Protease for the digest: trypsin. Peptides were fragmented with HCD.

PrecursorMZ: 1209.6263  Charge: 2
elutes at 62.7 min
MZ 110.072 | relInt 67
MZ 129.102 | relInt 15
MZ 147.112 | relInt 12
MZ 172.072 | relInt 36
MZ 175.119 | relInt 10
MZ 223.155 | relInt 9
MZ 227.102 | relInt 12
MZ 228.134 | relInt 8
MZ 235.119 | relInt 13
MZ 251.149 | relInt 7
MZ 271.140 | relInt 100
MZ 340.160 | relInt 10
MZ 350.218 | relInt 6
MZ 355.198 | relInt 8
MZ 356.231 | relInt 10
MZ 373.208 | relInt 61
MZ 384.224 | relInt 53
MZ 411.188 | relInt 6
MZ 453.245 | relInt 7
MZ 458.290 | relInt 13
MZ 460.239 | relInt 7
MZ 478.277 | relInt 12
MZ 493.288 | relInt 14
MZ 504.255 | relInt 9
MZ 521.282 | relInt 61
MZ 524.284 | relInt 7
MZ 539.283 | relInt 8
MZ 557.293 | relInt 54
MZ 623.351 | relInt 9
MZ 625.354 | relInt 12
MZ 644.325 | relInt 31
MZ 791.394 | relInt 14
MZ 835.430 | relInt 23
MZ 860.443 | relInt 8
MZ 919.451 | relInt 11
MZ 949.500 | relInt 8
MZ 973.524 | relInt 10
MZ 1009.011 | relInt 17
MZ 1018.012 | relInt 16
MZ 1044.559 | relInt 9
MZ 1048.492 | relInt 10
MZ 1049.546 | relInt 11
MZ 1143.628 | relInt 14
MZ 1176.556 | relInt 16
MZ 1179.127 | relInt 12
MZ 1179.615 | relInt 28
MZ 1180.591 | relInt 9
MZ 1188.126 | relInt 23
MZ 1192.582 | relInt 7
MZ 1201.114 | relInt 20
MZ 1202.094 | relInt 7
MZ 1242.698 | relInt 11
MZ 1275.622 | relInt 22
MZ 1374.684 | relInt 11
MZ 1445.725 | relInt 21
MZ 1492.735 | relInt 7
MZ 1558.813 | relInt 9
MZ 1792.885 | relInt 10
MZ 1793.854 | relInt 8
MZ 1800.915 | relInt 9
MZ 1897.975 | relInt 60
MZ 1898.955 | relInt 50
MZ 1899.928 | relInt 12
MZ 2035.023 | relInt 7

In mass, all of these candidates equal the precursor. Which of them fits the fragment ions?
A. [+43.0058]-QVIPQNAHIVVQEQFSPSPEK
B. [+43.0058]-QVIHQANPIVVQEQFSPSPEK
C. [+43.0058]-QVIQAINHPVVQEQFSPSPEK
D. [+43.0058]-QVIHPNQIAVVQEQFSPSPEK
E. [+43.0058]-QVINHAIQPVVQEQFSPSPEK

Best fit: D

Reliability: 0.99
Ion assignments:
mz,ion
147.112,y1 +K
373.208,y3 +PE
460.239,y4 +S
557.293,y5 +P
644.325,y6 +S
791.394,y7 +F
919.451,y8 +Q
1048.492,y9 +E
1176.556,y10 +Q
1275.622,y11 +V
1374.684,y12 +V
1445.725,y13 +A
1558.813,y14 +I
1800.915,y16 +NQ
1897.975,y17 +P
2035.023,y18 +H
1018.012,y18++
172.072,b1 +[+43.0058]-Q
271.140,b2 +V
384.224,b3 +I
521.282,b4 +H
860.443,b7 +PNQ
973.524,b8 +I
1044.559,b9 +A
1143.628,b10 +V
1242.698,b11 +V
129.102,y1-H2O
355.198,y3-H2O
539.283,y5-H2O
835.430,y15-NH3++
1009.011,y18-H2O++
504.255,b4-NH3
356.231,a3
493.288,a4
1201.114,p-NH3++
223.155,int. IH-CO
227.102,int. PE
228.134,int. VQ
235.119,int. HP
251.149,int. IH
340.160,int. PNQ
350.218,int. VIH
411.188,int. PSPE
453.245,int. PNQI
524.284,int. PNQIA
623.351,int. PNQIAV
110.072,immonium H